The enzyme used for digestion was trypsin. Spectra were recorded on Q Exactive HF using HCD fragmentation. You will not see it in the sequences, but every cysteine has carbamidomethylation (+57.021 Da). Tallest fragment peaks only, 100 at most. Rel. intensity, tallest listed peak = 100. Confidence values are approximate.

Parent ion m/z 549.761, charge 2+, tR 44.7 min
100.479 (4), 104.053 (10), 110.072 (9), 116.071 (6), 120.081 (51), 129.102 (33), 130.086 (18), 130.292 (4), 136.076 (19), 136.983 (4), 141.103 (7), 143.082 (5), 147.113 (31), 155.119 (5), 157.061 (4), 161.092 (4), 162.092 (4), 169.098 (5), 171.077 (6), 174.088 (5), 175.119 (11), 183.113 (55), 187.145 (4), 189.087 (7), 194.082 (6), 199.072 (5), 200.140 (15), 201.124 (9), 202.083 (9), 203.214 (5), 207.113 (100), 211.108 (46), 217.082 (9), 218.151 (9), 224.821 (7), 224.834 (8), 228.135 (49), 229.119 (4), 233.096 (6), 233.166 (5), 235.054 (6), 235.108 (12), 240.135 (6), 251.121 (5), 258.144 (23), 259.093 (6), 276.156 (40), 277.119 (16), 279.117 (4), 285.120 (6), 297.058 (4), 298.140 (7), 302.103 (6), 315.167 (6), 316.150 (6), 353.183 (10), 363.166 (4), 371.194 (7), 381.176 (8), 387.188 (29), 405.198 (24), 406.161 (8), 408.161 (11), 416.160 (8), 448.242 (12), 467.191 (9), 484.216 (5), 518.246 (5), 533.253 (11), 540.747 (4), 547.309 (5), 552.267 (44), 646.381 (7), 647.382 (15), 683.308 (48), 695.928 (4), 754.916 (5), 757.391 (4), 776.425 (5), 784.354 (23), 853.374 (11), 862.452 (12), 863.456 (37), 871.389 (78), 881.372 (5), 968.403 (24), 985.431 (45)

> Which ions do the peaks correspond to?
147.113 (y1 +K), 276.156 (y2 +E), 405.198 (y3 +E), 552.267 (y4 +F), 683.308 (y5 +M), 784.354 (y6 +T), 871.389 (y7 +S), 985.431 (y8 +N), 228.135 (b2 +LN), 315.167 (b3 +S), 129.102 (y1-H2O), 130.086 (y1-NH3), 258.144 (y2-H2O), 387.188 (y3-H2O), 853.374 (y7-H2O), 968.403 (y8-NH3), 484.216 (y8-H2O++), 211.108 (b2-NH3), 298.140 (b3-NH3), 200.140 (a2), 161.092 (internal ST-CO), 171.077 (internal ST-H2O), 174.088 (internal NS-CO), 189.087 (internal ST), 202.083 (internal NS), 233.096 (internal TM), 251.121 (internal MF-CO), 259.093 (internal EE), 277.119 (internal FE), 279.117 (internal MF), 406.161 (internal FEE), 408.161 (internal MFE), 104.053 (immonium M), 120.081 (immonium F)

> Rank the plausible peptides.
LNSTMFEEK
Match confidence: 99%
Likely also present: SFSEVVTEAK/2 at m/z 548.78, with 218.151 (y2), 235.108 (b2), 448.242 (y4), 547.309 (y5), 646.381 (y6), 862.452 (y8)